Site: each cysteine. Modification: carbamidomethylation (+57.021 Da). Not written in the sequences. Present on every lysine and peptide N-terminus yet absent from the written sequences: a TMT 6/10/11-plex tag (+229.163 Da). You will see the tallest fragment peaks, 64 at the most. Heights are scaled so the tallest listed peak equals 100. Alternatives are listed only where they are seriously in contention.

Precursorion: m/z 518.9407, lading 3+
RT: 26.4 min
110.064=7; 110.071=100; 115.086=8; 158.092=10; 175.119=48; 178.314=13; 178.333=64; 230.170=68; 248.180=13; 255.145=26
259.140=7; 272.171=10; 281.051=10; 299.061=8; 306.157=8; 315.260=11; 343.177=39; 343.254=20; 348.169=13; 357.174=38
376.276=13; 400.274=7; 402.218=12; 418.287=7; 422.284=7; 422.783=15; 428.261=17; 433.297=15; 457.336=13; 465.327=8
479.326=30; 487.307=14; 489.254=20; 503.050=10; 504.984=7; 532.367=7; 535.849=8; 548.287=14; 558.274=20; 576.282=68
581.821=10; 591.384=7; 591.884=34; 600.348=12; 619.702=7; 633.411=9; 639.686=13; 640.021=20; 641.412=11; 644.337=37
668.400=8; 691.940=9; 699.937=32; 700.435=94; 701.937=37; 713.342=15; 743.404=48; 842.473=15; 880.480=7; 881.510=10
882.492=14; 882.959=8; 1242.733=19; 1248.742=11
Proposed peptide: GDSSHVVSEGVPR [99%]
Mods: only the fixed ones; Chemical formula: C62[13C]4H108N19[15N]O23; Theoretical neutral mass: 1553.8001 Da; Explained intensity: 44%; Backbone bonds with an ion: 9 of 12; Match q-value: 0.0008; Protein match: Biogenesis of lysosome-related organelles complex 1 subunit 4 (BLOC1S4, Q9NUP1); Precursor neutral mass: 1553.800 Da; Stretches of unproven order: G1-D2, S8-E9, G10-V11
Fragment assignments: imm(H) at 110.07; y1-NH3 at 158.09; y1 at 175.12; whole tag at 230.17; y2-NH3 at 255.15; y2 at 272.17; b5-H2O^2 at 348.17; b5^2 at 357.17; b2 at 402.22; y4 at 428.26; b3 at 489.25; a4 at 548.29; b4-H2O at 558.27; b4 at 576.28; y6 at 644.34; b5 at 713.34; y7 at 743.40; y8 at 842.47

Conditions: Organism(s): Homo sapiens. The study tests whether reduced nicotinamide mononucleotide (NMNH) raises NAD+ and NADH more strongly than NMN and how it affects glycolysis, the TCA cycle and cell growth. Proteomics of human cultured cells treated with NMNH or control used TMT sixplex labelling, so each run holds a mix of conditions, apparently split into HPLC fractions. Sample details: material: cultured cells. The proteins had been digested by trypsin. Instrument: Orbitrap Fusion Lumos, HCD.